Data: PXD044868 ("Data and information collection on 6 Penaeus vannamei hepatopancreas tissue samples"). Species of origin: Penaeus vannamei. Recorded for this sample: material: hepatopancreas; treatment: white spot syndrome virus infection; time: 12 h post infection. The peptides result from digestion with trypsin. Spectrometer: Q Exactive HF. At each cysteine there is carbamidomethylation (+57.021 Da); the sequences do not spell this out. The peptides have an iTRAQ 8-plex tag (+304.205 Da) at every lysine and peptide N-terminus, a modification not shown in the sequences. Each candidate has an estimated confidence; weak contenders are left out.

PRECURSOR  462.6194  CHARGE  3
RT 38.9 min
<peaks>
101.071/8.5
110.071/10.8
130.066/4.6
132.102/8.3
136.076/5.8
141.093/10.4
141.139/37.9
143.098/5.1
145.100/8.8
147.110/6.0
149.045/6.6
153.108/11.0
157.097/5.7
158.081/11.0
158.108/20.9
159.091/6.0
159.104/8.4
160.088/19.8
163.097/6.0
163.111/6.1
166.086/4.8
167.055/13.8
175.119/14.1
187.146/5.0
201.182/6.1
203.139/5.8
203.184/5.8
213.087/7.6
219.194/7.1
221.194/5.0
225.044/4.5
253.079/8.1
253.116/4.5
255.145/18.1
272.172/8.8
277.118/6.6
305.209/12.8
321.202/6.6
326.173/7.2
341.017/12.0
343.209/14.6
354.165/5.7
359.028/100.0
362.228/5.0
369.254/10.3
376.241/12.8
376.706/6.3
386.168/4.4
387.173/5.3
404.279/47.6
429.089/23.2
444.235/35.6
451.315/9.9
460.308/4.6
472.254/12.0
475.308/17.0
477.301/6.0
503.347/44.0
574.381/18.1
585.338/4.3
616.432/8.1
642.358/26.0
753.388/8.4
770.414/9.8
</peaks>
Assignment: VVIQGIEAPR
Estimated confidence: confident
Alternative assignments: n/a
Modified residues: only the fixed ones | Calculated mass: 1384.8345 Da | Mass error: +1.3 ppm | Matched intensity: 28% | Bonds covered: 9 of 9 | Residues the ladder does not order: none
Annotation: 101.071 is imm Q; 175.119 is y1; 255.145 is y2-NH3; 272.172 is y2; 343.209 is y3; 376.706 is y7-H2O++; 404.279 is b1; 472.254 is y4; 503.347 is b2; 585.338 is y5; 616.432 is b3; 642.358 is y6; 753.388 is y7-NH3; 770.414 is y7